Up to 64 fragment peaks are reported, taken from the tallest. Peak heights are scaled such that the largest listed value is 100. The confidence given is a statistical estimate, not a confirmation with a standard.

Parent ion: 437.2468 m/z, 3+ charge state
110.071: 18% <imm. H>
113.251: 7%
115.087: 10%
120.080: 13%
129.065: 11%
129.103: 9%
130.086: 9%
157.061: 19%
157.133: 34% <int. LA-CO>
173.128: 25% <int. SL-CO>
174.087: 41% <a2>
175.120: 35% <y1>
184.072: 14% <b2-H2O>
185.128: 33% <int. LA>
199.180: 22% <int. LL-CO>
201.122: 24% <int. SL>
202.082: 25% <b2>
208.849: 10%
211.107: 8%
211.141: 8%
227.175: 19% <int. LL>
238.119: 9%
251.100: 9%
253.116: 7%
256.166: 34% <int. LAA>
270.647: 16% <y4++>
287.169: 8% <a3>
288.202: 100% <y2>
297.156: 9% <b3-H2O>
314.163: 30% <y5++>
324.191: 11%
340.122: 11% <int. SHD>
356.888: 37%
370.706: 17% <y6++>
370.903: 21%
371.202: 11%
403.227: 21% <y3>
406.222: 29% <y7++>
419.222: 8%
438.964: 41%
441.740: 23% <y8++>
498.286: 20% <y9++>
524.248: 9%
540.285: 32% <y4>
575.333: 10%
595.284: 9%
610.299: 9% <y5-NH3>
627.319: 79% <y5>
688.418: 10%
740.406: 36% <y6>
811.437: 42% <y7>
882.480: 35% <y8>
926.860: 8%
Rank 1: NSLLAALSHDLR - high
Molecular formula: C56H96N18O18 | Calculated mass: 1308.7150 Da | Precursor mass error: +2.7 ppm | Backbone bonds with an ion: 10 of 11

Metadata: Digestion enzyme: trypsin. Which instrument and fragmentation? Q Exactive and HCD.